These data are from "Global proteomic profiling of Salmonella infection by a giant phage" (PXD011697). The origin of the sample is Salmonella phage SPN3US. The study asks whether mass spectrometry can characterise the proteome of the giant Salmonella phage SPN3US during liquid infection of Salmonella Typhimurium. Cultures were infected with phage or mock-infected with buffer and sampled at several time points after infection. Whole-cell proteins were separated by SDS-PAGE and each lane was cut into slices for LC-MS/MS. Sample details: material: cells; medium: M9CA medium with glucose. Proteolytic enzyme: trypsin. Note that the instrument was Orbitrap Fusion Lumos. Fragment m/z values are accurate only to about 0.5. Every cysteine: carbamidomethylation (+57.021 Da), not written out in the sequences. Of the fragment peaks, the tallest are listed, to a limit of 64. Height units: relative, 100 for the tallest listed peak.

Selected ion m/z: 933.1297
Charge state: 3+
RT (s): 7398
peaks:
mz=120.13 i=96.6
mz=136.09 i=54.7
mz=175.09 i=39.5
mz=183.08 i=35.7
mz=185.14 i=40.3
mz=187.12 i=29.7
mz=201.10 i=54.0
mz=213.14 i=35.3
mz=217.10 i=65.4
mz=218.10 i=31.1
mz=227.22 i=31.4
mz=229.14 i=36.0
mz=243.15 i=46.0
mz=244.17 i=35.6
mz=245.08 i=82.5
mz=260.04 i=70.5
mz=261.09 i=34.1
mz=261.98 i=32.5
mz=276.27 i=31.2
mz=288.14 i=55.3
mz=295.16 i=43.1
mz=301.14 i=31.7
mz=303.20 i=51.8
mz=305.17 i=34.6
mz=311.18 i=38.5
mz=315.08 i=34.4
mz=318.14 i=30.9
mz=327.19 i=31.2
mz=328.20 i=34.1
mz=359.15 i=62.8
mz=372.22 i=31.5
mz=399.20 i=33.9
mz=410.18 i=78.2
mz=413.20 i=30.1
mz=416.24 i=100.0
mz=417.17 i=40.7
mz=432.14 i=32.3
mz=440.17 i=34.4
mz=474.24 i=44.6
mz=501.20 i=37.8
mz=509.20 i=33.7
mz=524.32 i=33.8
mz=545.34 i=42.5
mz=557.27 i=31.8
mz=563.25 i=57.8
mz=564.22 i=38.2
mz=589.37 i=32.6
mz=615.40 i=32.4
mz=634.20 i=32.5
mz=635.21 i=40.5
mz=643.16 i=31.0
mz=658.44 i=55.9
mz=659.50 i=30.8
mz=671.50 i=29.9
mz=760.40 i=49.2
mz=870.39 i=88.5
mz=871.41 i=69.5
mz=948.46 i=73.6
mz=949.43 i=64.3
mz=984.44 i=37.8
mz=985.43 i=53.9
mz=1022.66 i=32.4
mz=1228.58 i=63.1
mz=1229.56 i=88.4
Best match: [Delta:H(2)C(2)]-NFQFASNLVM[Oxidation]FDLPFNPDLLEQR
How sure: 0.85
Lower-ranked matches: another sequence or form 0.15
PTMs: an acetaldehyde adduct on the N-terminus and oxidation on M10 | Bonds covered: 12 of 22 | Neutral mass: 2796.367 Da
Peak labels:
| m/z | ion |
|---|---|
| 175.09 | y1+ |
| 303.20 | y2+ |
| 432.14 | y3+ |
| 545.34 | y4+ |
| 658.44 | y5+ |
| 870.39 | y7+ |
| 984.44 | y8+ |
| 1228.58 | y10+ |
| 288.14 | b2+ |
| 416.24 | b3+ |
| 563.25 | b4+ |
| 948.46 | b8+ |
| 671.50 | y11++ or b11++ |
| 120.13 | F immonium |
| 659.50 | y5+ isotope |